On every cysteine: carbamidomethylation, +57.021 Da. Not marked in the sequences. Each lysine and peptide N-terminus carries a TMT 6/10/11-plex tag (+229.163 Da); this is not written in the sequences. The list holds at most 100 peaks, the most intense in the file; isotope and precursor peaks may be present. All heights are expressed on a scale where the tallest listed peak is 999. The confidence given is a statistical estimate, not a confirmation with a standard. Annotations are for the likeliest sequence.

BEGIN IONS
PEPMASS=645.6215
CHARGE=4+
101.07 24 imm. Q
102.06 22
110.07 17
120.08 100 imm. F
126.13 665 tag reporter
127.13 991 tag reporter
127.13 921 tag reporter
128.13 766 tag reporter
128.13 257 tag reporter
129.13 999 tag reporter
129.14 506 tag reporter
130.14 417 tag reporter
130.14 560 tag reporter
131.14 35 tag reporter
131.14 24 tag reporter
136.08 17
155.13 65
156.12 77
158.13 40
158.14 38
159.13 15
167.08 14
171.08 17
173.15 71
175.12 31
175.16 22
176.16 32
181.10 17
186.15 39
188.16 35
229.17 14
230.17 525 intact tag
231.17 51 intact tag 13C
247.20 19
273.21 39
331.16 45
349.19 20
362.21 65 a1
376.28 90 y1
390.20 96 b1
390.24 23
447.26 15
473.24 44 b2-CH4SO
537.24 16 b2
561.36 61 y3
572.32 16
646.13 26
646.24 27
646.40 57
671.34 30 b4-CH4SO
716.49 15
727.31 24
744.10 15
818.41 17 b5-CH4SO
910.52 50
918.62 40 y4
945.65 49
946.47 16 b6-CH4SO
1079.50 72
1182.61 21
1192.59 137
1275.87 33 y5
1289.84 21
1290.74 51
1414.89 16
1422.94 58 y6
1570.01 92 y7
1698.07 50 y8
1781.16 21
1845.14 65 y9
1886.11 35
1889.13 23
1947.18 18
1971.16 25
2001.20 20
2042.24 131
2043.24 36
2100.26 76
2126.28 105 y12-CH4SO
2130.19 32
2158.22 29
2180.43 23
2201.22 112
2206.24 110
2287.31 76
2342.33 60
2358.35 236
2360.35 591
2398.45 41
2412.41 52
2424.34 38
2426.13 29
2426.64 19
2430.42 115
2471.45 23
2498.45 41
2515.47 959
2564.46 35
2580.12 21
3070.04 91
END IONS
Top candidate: CM[Oxidation]PTFQFFKKGQK [0.90]
PTMs: oxidation on M2
Molecular formula: C108[13C]16H195N23[15N]4O27S2
Intensity explained: 63%
Cleavages seen: 10 of 12
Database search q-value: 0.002
From protein: Thioredoxin (TXN, P10599)
Position in protein: 73-85
Taxon: Homo sapiens
Measured neutral mass: 2578.457 Da

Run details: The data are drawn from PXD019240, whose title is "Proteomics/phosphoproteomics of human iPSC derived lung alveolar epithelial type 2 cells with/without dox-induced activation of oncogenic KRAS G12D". Origin (species): Homo sapiens. Conditions of this sample: strain: iPSC line with NKX2-1 GFP and SFTPC tdTomato reporters; material: iPSC-derived alveolar epithelial type 2 cells; genotype: doxycycline-inducible KRAS G12D in AAVS1; extract: phosphopeptide enrichment; tmt mix: doxycycline vs vehicle. Protein digestion was performed with trypsin. The measurements were made on Q Exactive HF-X. Where isotope peaks gave a fragment's charge, it was converted to its singly charged m/z.